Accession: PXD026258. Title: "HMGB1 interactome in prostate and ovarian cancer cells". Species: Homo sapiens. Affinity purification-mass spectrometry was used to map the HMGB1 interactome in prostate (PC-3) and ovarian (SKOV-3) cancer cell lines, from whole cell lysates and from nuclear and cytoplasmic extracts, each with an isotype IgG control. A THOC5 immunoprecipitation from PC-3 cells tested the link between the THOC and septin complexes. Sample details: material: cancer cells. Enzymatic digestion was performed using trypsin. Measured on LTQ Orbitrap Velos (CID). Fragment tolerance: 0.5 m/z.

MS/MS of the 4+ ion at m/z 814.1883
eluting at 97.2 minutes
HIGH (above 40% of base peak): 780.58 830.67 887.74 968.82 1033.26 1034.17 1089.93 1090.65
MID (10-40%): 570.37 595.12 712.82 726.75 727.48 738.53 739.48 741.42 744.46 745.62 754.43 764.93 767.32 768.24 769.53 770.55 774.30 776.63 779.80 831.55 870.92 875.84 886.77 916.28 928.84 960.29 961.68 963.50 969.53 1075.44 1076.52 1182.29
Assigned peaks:
y8	963.50
b13^2	741.42
Call: LLTPGFHYDVLKPYVAVFTESTRIMLDK, tentative, 60%; alternatively none of these, tentative, 40%